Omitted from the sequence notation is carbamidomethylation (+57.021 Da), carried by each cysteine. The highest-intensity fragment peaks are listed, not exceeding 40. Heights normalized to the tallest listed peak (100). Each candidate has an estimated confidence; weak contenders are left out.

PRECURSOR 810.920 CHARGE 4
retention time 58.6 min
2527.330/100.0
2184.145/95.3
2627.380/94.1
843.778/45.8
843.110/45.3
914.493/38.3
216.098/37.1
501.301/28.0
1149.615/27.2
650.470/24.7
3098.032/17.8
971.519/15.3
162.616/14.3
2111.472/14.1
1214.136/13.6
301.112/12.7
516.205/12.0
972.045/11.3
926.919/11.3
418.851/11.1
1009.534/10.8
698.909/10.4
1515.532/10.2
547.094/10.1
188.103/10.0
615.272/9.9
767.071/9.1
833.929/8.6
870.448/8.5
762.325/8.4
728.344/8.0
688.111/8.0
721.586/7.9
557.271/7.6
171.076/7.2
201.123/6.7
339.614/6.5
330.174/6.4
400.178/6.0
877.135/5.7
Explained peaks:
188.103: a2
201.123: int VT
216.098: b2
301.112: int DGQ
501.301: y4
516.205: b5
615.272: b6
698.909: y12++
843.110: y22+++
914.493: y16++
2184.145: y19
2527.330: y22
Top candidate: NTDGQVVTELNEITTNDKPKAEDVKPEKK
ID confidence: high, 90%
Could also be: -
PTMs: none
Calculated mass: 3239.6521 Da
Share of listed intensity explained: 49%
Cleavages seen: 8 of 28
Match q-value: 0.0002
Protein match: Transporter (LOC113068700, A0A6P6MKS2)
Location: 8-36
Neutral mass: 3239.651 Da
Order not shown by the fragments: N1-T2, D3-Q5, T8-L10, N11-I13, T14-D17, K18-K25, P26-K29

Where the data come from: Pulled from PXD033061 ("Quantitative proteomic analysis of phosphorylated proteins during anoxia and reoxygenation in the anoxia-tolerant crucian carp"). The sample was prepared from Carassius carassius. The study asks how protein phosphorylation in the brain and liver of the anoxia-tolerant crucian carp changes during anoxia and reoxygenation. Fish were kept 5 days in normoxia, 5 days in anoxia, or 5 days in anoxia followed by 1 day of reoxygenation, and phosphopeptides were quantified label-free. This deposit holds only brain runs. Sample details: material: brain; extract: phosphopeptides (TiO2 enrichment). Enzymatic digestion was performed using trypsin. Tandem mass spectra were obtained on Q Exactive.